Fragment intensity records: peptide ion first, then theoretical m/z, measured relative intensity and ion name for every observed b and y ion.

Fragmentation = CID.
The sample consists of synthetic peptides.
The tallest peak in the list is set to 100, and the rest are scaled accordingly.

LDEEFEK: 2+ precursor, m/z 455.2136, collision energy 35
147.1128 (int. 3) "y1"
229.1183 (int. 39) "b2"
276.1554 (int. 3) "y2"
341.1581 (int. 1) "y5 2+"
358.1609 (int. 5) "b3"
398.6716 (int. 1) "y6 2+"
423.2238 (int. 10) "y3"
487.2035 (int. 4) "b4"
552.2664 (int. 12) "y4"
634.2719 (int. 2) "b5"
681.3090 (int. 100) "y5"
763.3145 (int. 5) "b6"
796.3359 (int. 43) "y6"

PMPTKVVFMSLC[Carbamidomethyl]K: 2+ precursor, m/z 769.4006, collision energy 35
229.1005 (int. 2) "b2"
307.1435 (int. 4) "y2"
326.1533 (int. 2) "b3"
377.2200 (int. 2) "b7 2+"
393.1879 (int. 2) "y6 2+"
420.2275 (int. 2) "y3"
427.2010 (int. 3) "b4"
492.2563 (int. 2) "y8 2+"
507.2596 (int. 6) "y4"
516.2745 (int. 3) "b9 2+"
555.2960 (int. 5) "b5"
556.3038 (int. 5) "y9 2+"
616.3325 (int. 3) "b11 2+"
638.3000 (int. 9) "y5"
654.3643 (int. 11) "b6"
655.3540 (int. 100) "y11 2+"
696.3478 (int. 10) "b12 2+"
720.8742 (int. 11) "y12 2+"
753.4327 (int. 10) "b7"
785.3685 (int. 11) "y6"
884.4368 (int. 14) "y7"
900.5012 (int. 4) "b8"
983.5052 (int. 14) "y8"
1031.5416 (int. 7) "b9"
1111.6002 (int. 5) "y9"
1118.5737 (int. 2) "b10"
1212.6479 (int. 2) "y10"
1231.6577 (int. 4) "b11"
1309.7007 (int. 24) "y11"
1391.6884 (int. 6) "b12"

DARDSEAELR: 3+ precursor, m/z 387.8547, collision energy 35
144.6051 (int. 1) "y2 2+"
172.0899 (int. 1) "b3 2+"
175.1190 (int. 6) "y1"
187.0713 (int. 7) "b2"
209.1264 (int. 2) "y3 2+"
229.6033 (int. 1) "b4 2+"
244.6450 (int. 38) "y4 2+"
273.1194 (int. 7) "b5 2+"
288.2030 (int. 35) "y2"
309.1663 (int. 2) "y5 2+"
337.6407 (int. 54) "b6 2+"
343.1725 (int. 3) "b3"
352.6823 (int. 3) "y6 2+"
373.1592 (int. 46) "b7 2+"
417.2456 (int. 55) "y3"
437.6805 (int. 12) "b8 2+"
458.1994 (int. 6) "b4"
488.2463 (int. 100) "y8 2+"
488.2827 (int. 100) "y4"
494.2225 (int. 2) "b9 2+"
523.7649 (int. 1) "y9 2+"
545.2314 (int. 7) "b5"
617.3253 (int. 3) "y5"
674.2740 (int. 22) "b6"
704.3574 (int. 1) "y6"
745.3111 (int. 4) "b7"
819.3843 (int. 1) "y7"
874.3537 (int. 1) "b8"

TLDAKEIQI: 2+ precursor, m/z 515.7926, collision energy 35
215.1390 (int. 38) "b2"
260.1605 (int. 10) "y2"
265.1526 (int. 1) "b5 2+"
330.1660 (int. 11) "b3"
351.2133 (int. 1) "y6 2+"
373.2445 (int. 2) "y3"
386.2160 (int. 2) "b7 2+"
401.2031 (int. 7) "b4"
450.2453 (int. 84) "b8 2+"
465.2687 (int. 2) "y8 2+"
502.2871 (int. 3) "y4"
529.2980 (int. 4) "b5"
630.3821 (int. 7) "y5"
658.3406 (int. 4) "b6"
701.4192 (int. 10) "y6"
771.4247 (int. 31) "b7"
816.4462 (int. 100) "y7"
899.4833 (int. 36) "b8"
929.5302 (int. 1) "y8"

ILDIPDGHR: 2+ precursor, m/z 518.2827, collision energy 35
175.1190 (int. 11) "y1"
227.1754 (int. 14) "b2"
291.1432 (int. 9) "y5 2+"
312.1779 (int. 1) "y2"
342.2024 (int. 42) "b3"
347.6852 (int. 6) "y6 2+"
369.1993 (int. 5) "y3"
405.1987 (int. 13) "y7 2+"
431.2269 (int. 3) "b8 2+"
455.2864 (int. 24) "b4"
461.7407 (int. 8) "y8 2+"
552.3392 (int. 1) "b5"
581.2791 (int. 100) "y5"
667.3661 (int. 1) "b6"
694.3631 (int. 12) "y6"
724.3876 (int. 1) "b7"
809.3900 (int. 59) "y7"
861.4465 (int. 7) "b8"
922.4741 (int. 1) "y8"